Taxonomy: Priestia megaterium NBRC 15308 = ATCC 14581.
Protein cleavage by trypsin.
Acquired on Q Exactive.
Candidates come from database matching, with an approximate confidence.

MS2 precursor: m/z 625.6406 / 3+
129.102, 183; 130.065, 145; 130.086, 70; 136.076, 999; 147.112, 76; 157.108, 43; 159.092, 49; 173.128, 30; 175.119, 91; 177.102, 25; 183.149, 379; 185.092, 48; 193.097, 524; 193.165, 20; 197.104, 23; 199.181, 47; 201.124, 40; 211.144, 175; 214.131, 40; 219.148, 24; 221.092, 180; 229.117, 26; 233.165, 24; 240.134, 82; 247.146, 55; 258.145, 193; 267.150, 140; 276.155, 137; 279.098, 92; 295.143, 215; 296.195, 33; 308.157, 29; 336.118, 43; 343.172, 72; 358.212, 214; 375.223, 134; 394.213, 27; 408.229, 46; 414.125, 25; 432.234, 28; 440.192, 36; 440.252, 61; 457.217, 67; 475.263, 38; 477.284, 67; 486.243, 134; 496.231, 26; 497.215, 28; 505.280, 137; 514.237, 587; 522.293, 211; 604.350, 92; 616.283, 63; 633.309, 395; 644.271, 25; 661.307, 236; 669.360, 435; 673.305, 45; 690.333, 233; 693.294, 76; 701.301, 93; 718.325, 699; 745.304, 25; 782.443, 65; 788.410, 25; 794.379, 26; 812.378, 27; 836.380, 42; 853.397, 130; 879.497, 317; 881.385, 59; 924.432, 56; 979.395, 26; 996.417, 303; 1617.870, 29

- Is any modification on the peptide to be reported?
  No.

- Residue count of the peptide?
  16 amino acid residues.

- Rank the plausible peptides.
  RGENGFGYDPIFFVEK
How sure: 99%

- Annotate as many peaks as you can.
  129.10: y1-H2O
130.09: y1-NH3
136.08: immonium Y
147.11: y1
183.15: PI-CO internal
193.10: GY-CO internal
197.10: b2-NH3
201.12: VE-CO internal
211.14: PI internal
214.13: b2
219.15: FV-CO internal
221.09: GY internal
229.12: VE internal
247.15: FV internal
258.15: y2-H2O
267.15: FF-CO internal
276.16: y2
279.10: YD internal
295.14: FF internal
336.12: GYD internal
343.17: b3
358.21: PIF internal
375.22: y3
394.21: FFV internal
408.23: IFF internal
440.19: b4-NH3
440.25: y7(2+)
457.22: b4
486.24: a5
497.22: b5-NH3
505.28: PIFF internal
514.24: b5
522.29: y4
604.35: PIFFV internal
633.31: a6
644.27: b6-NH3
661.31: b6
669.36: y5
690.33: a7
701.30: b7-NH3
718.33: b7
782.44: y6
853.40: a8
879.50: y7
881.39: b8
979.40: b9-NH3
996.42: b9

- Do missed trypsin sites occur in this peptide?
  No cut occurred after R1, so the count is 1.

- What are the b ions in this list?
  b2, b3, b4, b5, b6, b7, b8 and b9.